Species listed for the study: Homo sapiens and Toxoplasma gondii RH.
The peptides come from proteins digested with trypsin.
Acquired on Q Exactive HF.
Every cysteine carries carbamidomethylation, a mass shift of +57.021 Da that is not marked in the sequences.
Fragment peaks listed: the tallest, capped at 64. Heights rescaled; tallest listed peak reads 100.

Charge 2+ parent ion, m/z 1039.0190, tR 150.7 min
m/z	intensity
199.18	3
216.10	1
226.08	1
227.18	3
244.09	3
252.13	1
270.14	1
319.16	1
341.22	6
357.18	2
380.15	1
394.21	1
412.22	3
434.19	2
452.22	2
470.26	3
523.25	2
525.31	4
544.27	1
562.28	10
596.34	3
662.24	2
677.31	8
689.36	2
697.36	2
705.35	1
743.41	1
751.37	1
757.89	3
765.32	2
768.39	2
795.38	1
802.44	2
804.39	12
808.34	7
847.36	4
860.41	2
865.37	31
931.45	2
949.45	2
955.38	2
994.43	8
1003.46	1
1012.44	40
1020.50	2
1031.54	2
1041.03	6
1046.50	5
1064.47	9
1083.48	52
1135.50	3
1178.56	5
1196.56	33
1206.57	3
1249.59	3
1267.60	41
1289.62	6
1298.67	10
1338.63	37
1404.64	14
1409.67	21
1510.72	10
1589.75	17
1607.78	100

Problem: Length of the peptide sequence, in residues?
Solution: 20 residues long.

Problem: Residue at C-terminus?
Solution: K = lysine.

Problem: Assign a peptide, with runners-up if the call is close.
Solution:
#1 IINEPTAAALAFGMDKDDGK (0.99)

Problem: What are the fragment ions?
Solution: a2+ = 199.18; int. NE-CO = 216.10; int. NE-H2O = 226.08; b2+ = 227.18; int. NE = 244.09; int. PTA-H2O = 252.13; int. PTA = 270.14; y3+ = 319.16; b3+ = 341.22; int. INE = 357.18; int. PTAAA = 412.22; y4+ = 434.19; b4+ = 470.26; int. PTAAAL = 525.31; y5-H2O+ = 544.27; y5+ = 562.28; y6+ = 677.31; y14++ = 705.35; y16-H2O++ = 795.38; y16++ = 804.39; y7+ = 808.34; y8-H2O+ = 847.36; y8+ = 865.37; y9-H2O+ = 994.43; y9+ = 1012.44; y10+ = 1083.48; y11-H2O+ = 1178.56; y11+ = 1196.56; y12-H2O+ = 1249.59; y12+ = 1267.60; y13+ = 1338.63; y14+ = 1409.67; y15+ = 1510.72; y16-H2O+ = 1589.75; y16+ = 1607.78

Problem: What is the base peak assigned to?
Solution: m/z 1607.78 represents y16+, namely the last 16 residues (PTAAALAFGMDKDDGK), charge 1+.

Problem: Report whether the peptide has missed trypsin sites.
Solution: Missed after K16; count 1.

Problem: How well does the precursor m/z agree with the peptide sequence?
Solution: Computed m/z 1039.0172, giving +1.8 ppm error.

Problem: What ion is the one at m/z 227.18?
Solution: That peak, m/z 227.18, is b2+: the first 2 residues (II), charge 1+.